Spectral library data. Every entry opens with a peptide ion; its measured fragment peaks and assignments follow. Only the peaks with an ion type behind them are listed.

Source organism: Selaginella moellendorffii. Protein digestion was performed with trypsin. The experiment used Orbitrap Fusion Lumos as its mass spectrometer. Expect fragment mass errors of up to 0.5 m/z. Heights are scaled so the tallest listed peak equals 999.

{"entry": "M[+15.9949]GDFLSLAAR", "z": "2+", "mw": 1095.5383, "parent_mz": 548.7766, "mz": [317.29, 430.48, 517.41, 518.47, 540.09, 630.52, 631.47, 777.58, 778.61, 780.49, 931.64], "height": [124, 119, 759, 191, 999, 298, 133, 367, 110, 111, 262], "ann": ["y3", "y4", "y5", "y5 13C", "prec-H2O^2", "y6", "y6 13C", "y7", "y7 13C", "b7", "y9-H2O"]}
Assignment confidence: 0.99

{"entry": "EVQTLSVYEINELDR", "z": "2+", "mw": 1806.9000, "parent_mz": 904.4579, "mz": [532.48, 553.46, 571.44, 640.51, 646.47, 647.40, 658.56, 739.60, 757.62, 759.59, 760.60, 790.73, 888.64, 889.64, 920.71, 1031.76, 1034.67, 1049.73, 1051.73, 1052.70, 1144.89, 1150.80, 1151.76, 1162.75, 1219.80, 1220.92, 1237.87, 1238.85, 1351.00, 1351.94, 1405.96, 1452.05, 1453.09, 1519.10], "height": [51, 139, 115, 61, 310, 60, 32, 111, 62, 167, 42, 120, 310, 112, 33, 61, 35, 68, 927, 309, 91, 252, 81, 128, 47, 40, 999, 372, 79, 35, 42, 80, 40, 42], "ann": ["y4", "b5-H2O", "b5", "b6-H2O", "y5", "y5 13C", "b6", "b7-H2O", "b7", "y6", "y6 13C", "y13^2", "y7", "y7 13C", "b8", "b9-H2O", "y8-NH3", "b9", "y8", "y8 13C", "b10-H2O", "y9", "y9 13C", "b10", "y10-H2O", "y10-H2O 13C", "y10", "y10 13C", "y11", "y11 13C", "b12", "y12", "y12 13C", "b13"]}
Assignment confidence: 0.99

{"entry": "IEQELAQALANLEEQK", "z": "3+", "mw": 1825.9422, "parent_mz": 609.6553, "mz": [386.40, 404.33, 442.51, 482.41, 498.86, 508.39, 533.43, 534.57, 572.54, 591.64, 646.57, 648.13, 712.77, 760.58, 761.57, 793.29, 812.59, 814.58, 815.57, 831.64, 832.64, 841.37, 883.66, 884.66, 996.75, 997.71, 1015.67], "height": [102, 279, 417, 133, 533, 116, 545, 818, 132, 147, 152, 999, 229, 753, 338, 240, 275, 251, 127, 683, 422, 120, 806, 341, 254, 169, 123], "ann": ["y3-H2O", "y3", "b8^2", "b4-H2O", "b9^2", "y9^2", "y4", "b10^2", "y10^2", "b11^2", "y5", "b12^2", "b13^2", "y6", "y6 13C", "y14^2", "b7", "y7-NH3", "y7-NH3 13C", "y7", "y7 13C", "b15^2", "b8", "b8 13C", "b9", "b9 13C", "y9"]}
Assignment confidence: 0.99

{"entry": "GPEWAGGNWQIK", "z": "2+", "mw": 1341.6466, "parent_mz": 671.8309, "mz": [541.52, 574.42, 662.68, 745.57, 802.60, 803.58, 873.66, 874.73, 1059.71, 1196.80], "height": [260, 183, 943, 149, 999, 388, 560, 300, 310, 318], "ann": ["b5", "y4", "prec-H2O^2", "y6", "y7", "y7 13C", "y8", "y8 13C", "y9", "b11"]}
Assignment confidence: 0.99

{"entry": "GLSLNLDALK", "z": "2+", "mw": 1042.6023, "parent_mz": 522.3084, "mz": [171.15, 258.16, 260.30, 331.29, 371.30, 437.18, 446.40, 447.46, 485.46, 513.59, 559.49, 560.52, 581.49, 598.60, 673.56, 674.52, 713.63, 767.58, 784.63, 786.66, 787.63, 873.72, 874.70, 879.68, 897.68, 898.69], "height": [25, 25, 13, 22, 23, 175, 74, 17, 26, 999, 55, 18, 28, 26, 222, 75, 21, 23, 20, 99, 43, 424, 197, 21, 63, 39], "ann": ["b2", "b3", "y2", "y3", "b4", "y8^2", "y4", "y4 13C", "b5", "prec-H2O^2", "y5", "y5 13C", "b6-NH3", "b6", "y6", "y6 13C", "b7", "b8-NH3", "b8", "y7", "y7 13C", "y8", "y8 13C", "b9-H2O", "b9", "b9 13C"]}
Assignment confidence: 0.99